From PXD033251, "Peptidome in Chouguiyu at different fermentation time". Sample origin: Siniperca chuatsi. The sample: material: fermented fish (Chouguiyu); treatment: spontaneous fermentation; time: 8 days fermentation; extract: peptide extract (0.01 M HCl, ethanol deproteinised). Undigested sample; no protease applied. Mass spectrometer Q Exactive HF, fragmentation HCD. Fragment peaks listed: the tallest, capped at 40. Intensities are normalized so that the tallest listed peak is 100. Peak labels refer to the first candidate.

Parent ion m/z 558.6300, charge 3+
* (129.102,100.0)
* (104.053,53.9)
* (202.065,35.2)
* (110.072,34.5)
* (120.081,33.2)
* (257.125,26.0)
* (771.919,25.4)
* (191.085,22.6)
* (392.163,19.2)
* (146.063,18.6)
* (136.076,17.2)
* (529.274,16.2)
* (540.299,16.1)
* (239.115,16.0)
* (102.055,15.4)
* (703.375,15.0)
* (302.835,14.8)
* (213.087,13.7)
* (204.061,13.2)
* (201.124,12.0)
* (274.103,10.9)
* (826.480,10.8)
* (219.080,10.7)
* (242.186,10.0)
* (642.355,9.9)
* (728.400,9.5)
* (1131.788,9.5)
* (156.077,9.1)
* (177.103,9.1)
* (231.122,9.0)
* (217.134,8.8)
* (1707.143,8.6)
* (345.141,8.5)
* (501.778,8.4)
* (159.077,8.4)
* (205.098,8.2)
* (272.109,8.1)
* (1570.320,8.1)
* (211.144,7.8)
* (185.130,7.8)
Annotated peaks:
257.125 → y2
529.274 → y5
642.355 → y6
826.480 → y8
728.400 → y14++
771.919 → y15++
219.080 → b2
102.055 → y1-H2O
239.115 → y2-H2O
272.109 → b3-H2O
191.085 → a2
274.103 → int(SAD)
345.141 → int(SADA)
104.053 → M immonium
110.072 → H immonium
Match: MSADAMLKALLGSKHT
ID confidence: probable, 90%
Modified residues: none; Calculated monoisotopic mass: 1672.8640 Da; Precursor error: +2.5 ppm; Cleavages seen: 6 of 15; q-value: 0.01; From protein: Troponin I (B9VJM2); Position in protein: 112-127; Precursor neutral mass: 1672.868 Da; Order not shown by the fragments: A3-K8, A9-L10, G12-K14, H15-T16